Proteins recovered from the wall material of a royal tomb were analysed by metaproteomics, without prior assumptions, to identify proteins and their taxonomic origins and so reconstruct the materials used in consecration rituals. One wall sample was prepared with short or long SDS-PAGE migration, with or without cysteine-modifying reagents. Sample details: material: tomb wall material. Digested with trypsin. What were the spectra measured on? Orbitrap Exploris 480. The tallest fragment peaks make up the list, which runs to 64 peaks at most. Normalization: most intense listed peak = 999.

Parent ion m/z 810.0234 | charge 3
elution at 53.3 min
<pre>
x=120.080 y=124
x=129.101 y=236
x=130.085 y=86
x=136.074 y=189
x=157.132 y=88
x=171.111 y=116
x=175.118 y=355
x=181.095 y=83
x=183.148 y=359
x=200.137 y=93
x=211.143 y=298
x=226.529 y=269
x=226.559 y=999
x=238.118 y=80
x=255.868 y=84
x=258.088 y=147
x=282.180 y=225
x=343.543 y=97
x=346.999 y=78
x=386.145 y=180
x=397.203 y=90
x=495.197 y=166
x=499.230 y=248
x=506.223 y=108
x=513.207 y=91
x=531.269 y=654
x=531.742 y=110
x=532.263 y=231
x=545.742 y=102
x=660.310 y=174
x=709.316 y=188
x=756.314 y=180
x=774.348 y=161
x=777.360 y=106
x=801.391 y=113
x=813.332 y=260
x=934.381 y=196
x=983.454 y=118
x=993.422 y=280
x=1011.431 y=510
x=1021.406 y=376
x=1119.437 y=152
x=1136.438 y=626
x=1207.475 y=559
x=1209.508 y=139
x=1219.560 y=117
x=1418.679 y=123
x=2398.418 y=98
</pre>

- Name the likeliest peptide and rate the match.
  LPC(cam)QPC(cam)GPTPLAN(deam)SC(cam)NEPC(cam)VR (high)

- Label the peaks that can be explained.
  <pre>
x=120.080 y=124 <n/a>
x=129.101 y=236 <n/a>
x=130.085 y=86 <n/a>
x=136.074 y=189 <n/a>
x=157.132 y=88 <n/a>
x=171.111 y=116 <n/a>
x=175.118 y=355 <y(1)>
x=181.095 y=83 <n/a>
x=183.148 y=359 <a(2)>
x=200.137 y=93 <n/a>
x=211.143 y=298 <b(2)>
x=226.529 y=269 <n/a>
x=226.559 y=999 <n/a>
x=238.118 y=80 <n/a>
x=255.868 y=84 <n/a>
x=258.088 y=147 <internal PC(cam)>
x=282.180 y=225 <internal PLA>
x=343.543 y=97 <n/a>
x=346.999 y=78 <n/a>
x=386.145 y=180 <internal PC(cam)Q>
x=397.203 y=90 <internal PLAN(deam)>
x=495.197 y=166 <n/a>
x=499.230 y=248 <b(4)>
x=506.223 y=108 <n/a>
x=513.207 y=91 <internal PC(cam)GPT>
x=531.269 y=654 <y(4)>
x=531.742 y=110 <n/a>
x=532.263 y=231 <n/a>
x=545.742 y=102 <n/a>
x=660.310 y=174 <y(5)>
x=709.316 y=188 <y(12)++>
x=756.314 y=180 <b(6)>
x=774.348 y=161 <y(6)>
x=777.360 y=106 <n/a>
x=801.391 y=113 <n/a>
x=813.332 y=260 <b(7)>
x=934.381 y=196 <y(7)>
x=983.454 y=118 <n/a>
x=993.422 y=280 <b(9)-H2O>
x=1011.431 y=510 <b(9)>
x=1021.406 y=376 <y(8)>
x=1119.437 y=152 <n/a>
x=1136.438 y=626 <y(9)>
x=1207.475 y=559 <y(10)>
x=1209.508 y=139 <n/a>
x=1219.560 y=117 <n/a>
x=1418.679 y=123 <n/a>
x=2398.418 y=98 <n/a>
</pre>

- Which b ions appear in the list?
  b2, b4, b6, b7 and b9.

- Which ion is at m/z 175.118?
  At m/z 175.118: y(1), corresponding to the last residue (R), charge 1+.

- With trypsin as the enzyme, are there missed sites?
  No site was missed.

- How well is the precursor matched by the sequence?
  The deviation from the calculated m/z of 810.0219 is +1.8 ppm.